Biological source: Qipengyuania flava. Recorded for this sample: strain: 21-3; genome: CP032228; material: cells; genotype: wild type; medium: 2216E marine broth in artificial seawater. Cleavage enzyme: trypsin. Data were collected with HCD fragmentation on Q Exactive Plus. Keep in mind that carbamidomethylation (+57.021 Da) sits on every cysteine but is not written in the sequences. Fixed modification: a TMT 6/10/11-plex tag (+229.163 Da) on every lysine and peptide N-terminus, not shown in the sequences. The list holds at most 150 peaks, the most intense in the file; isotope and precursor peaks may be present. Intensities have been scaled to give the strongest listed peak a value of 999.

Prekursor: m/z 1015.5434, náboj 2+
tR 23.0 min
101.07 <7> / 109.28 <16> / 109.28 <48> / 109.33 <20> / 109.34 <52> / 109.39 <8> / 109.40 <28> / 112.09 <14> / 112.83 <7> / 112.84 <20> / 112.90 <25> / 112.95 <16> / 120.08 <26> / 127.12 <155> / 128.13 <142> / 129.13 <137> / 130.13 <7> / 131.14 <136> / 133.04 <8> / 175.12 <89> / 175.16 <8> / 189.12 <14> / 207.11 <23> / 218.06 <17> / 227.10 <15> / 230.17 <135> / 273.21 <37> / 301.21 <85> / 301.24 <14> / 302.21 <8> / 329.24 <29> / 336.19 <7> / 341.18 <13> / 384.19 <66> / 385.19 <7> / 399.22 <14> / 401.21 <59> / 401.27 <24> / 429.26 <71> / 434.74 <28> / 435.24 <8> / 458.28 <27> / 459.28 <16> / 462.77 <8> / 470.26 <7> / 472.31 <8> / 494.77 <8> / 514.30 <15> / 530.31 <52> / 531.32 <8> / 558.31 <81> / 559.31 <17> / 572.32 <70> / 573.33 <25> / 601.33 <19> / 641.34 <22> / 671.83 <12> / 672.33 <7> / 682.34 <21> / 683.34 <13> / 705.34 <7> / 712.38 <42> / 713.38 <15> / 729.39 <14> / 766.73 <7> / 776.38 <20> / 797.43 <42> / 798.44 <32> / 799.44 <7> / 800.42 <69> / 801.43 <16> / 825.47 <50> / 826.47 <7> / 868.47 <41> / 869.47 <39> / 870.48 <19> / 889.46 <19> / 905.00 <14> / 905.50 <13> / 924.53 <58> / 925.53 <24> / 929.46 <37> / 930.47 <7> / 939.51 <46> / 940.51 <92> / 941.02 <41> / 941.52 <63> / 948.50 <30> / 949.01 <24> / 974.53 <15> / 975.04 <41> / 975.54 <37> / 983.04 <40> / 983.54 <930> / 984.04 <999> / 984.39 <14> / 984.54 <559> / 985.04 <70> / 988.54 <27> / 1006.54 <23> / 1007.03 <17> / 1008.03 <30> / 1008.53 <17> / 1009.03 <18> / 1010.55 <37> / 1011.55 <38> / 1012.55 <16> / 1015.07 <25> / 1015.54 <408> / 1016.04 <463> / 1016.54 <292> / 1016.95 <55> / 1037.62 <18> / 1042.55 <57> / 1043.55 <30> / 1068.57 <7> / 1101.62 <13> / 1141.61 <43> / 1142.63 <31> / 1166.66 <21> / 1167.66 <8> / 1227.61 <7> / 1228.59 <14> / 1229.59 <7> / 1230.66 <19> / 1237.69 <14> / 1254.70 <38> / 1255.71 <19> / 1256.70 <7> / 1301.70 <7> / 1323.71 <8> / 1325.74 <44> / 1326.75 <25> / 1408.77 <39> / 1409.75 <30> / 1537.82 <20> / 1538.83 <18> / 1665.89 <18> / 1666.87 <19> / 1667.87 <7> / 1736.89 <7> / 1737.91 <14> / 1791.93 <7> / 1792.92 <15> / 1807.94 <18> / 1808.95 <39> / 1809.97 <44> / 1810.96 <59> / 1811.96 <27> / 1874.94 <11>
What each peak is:
101.07,Q immonium
112.09,R-NH3 immonium
127.12,reporter ion
128.13,reporter ion
129.13,reporter ion
130.13,reporter ion
131.14,reporter ion
175.12,y1
230.17,tag ion
273.21,a1
301.21,b1
302.21,b1 M+1
384.19,y3-NH3
385.19,y3-NH3 M+1
401.21,y3
401.27,a2
429.26,b2
514.30,y4
530.31,a3
531.32,a3 M+1
558.31,b3
559.31,b3 M+1
601.33,y5
641.34,b4-CH4SO
705.34,b4
712.38,b5-CH4SO
713.38,b5-CH4SO M+1
729.39,y6
776.38,b5
800.42,y7
801.43,y7 M+1
825.47,b6-CH4SO
826.47,b6-CH4SO M+1
889.46,b6
924.53,b7-CH4SO
925.53,b7-CH4SO M+1
929.46,y8
930.47,y8 M+1
983.54,parent-CH4SO^2
984.04,parent-CH4SO^2 M+1
984.54,parent-CH4SO^2 M+2
985.04,parent-CH4SO^2 M+3
988.54,b7
1006.54,parent-H2O^2
1007.03,parent-H2O^2 M+1
1015.54,parent^2
1016.04,parent^2 M+1
1016.54,parent^2 M+2
1037.62,b8-CH4SO
1042.55,y9
1043.55,y9 M+1
1101.62,b8
1141.61,y10
1166.66,b9-CH4SO
1167.66,b9-CH4SO M+1
1230.66,b9
1237.69,y11-NH3
1254.70,y11
1255.71,y11 M+1
1301.70,b10
1325.74,y12
1326.75,y12 M+1
1408.77,y13-CH4SO
1537.82,y14-CH4SO
1538.83,y14-CH4SO M+1
1665.89,y15-CH4SO
Candidates:
1. AQEM[Oxidation]ALVIEAQSLPER: firm
Formula: C84[13C]4H149N22[15N]O29S; Calculated monoisotopic mass: 2029.0717 Da; Bonds covered: 14 of 15; Order not fixed by the main ion series: P14-E15